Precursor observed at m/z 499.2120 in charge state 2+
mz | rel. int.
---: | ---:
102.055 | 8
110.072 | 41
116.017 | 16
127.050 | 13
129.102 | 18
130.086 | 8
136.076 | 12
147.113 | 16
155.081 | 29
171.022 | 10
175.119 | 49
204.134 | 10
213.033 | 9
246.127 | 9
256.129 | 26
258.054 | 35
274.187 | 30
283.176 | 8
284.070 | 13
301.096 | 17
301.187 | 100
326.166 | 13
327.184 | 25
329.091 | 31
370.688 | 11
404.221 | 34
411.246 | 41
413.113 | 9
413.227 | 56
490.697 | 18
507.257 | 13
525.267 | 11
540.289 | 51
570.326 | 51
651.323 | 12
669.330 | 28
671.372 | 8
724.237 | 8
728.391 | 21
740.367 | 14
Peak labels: 102.055 imm(E), 110.072 imm(H), 116.017 a1, 175.119 y1, 258.054 b2, 274.187 y2, 301.096 a3, 326.166 y5-H2O++, 329.091 b3, 370.688 y6++, 411.246 y3, 490.697 precursor-NH3++, 540.289 y4, 651.323 y5-H2O, 669.330 y5, 724.237 b6, 740.367 y6
Matches:
* C[Pyro-carbamidomethyl]NAEEHVR (75%)
Precursor neutral mass: 996.409 Da

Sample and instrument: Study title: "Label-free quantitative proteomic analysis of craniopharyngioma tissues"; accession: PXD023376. organism=Homo sapiens. Frozen tumor tissue digested with trypsin; label-free nanoLC-MS/MS on Ultimate 3000 RSLC with EASY-Spray C18 50 cm column coupled to Q Exactive Plus, data-dependent top-15 HCD acquisition. Proteins were digested with trypsin. Spectra from Q Exactive Plus, fragmentation method HCD.